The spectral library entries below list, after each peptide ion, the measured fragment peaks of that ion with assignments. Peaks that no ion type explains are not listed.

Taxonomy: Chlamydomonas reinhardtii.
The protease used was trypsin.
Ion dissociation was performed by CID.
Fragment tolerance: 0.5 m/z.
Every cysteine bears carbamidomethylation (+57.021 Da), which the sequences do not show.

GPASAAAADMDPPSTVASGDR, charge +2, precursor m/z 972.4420
437.30 4 b6-H2O
505.33 8 y5
508.22 5 b7-H2O
526.27 4 b7
579.30 5 b8-H2O
597.25 7 b8
604.41 5 y6
684.44 6 a9
694.35 8 b9-H2O
712.38 9 b9
792.38 4 y8
825.36 5 b10-H2O
843.46 8 b10
889.47 6 y9
890.48 4 y9 M+1
940.43 10 b11-H2O
958.45 65 b11
959.41 49 b11 M+1
986.52 100 y10
1101.57 13 y11
1232.62 10 y12
1347.62 14 y13
1418.66 10 y14
1439.67 4 b16
1489.69 5 y15
Estimated probability: 0.98

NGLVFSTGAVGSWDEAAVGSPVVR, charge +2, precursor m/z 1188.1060
614.34 41 y6
615.36 12 y6 M+1
713.45 20 y7
784.50 15 y8
847.41 11 b9
855.52 14 y9
928.48 14 b10-H2O
946.57 21 b10
996.77 13 y20^2
1099.62 23 y11
1285.79 14 y12
1286.69 14 y12 M+1
1372.77 21 y13
1429.77 100 y14
1430.78 71 y14 M+1
1528.82 30 y15
1529.75 17 y15 M+1
1656.88 21 y17
1657.87 21 y17 M+1
1662.88 11 b17
1744.88 21 b18-NH3
1761.87 23 b18
1762.80 23 b18 M+1
1905.97 11 b20
Estimated probability: 0.99

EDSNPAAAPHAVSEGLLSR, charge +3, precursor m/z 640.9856
262.27 3 y2
428.23 9 b4-H2O
429.27 3 b4-H2O M+1
492.92 19 y15^3
545.42 3 y5
583.59 23 y11^2
596.28 15 b6-H2O
618.83 32 y12^2
654.61 21 y13^2
667.26 10 b7-H2O
690.04 11 y14^2
738.59 100 y15^2
761.18 14 y7
762.13 4 y7 M+1
795.58 5 y16^2
839.08 14 y17^2
860.35 4 y8
861.18 3 y8 M+1
Estimated probability: 0.99

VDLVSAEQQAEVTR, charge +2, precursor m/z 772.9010
276.26 11 y2
328.23 17 b3
375.29 18 y3
376.27 4 y3 M+1
399.39 10 a4
427.37 14 b4
428.35 4 b4 M+1
496.32 4 b5-H2O
504.34 29 y4
505.37 7 y4 M+1
514.40 4 b5
567.40 6 b6-H2O
575.43 27 y5
576.40 7 y5 M+1
585.39 8 b6
586.41 3 b6 M+1
609.64 12 y11^2
666.11 15 y12^2
685.41 3 y6-H2O
696.47 5 b7-H2O
703.46 22 y6
704.44 8 y6 M+1
714.45 14 b7
715.49 5 b7 M+1
764.04 9 precursor-H2O^2
824.54 3 b8-H2O
831.53 32 y7
832.52 13 y7 M+1
842.50 10 b8
843.50 6 b8 M+1
943.55 5 y8-NH3
952.53 3 b9-H2O
960.55 38 y8
961.50 19 y8 M+1
970.55 14 b9
971.54 7 b9 M+1
1014.57 4 y9-NH3
1023.60 3 b10-H2O
1024.57 3 b10-NH3
1031.59 31 y9
1032.54 17 y9 M+1
1041.59 18 b10
1042.58 11 b10 M+1
1100.60 7 y10-H2O
1101.58 10 y10-NH3
1102.60 5 y10-NH3 M+1
1118.60 100 y10
1119.54 61 y10 M+1
1152.58 3 b11-H2O
1170.60 18 b11
1171.56 13 b11 M+1
1217.64 9 y11
1218.63 6 y11 M+1
1251.66 3 b12-H2O
1269.66 16 b12
1270.63 16 b12 M+1
1352.70 3 b13-H2O
1353.68 3 b13-NH3
1370.71 6 b13
1371.70 6 b13 M+1
Estimated probability: 0.99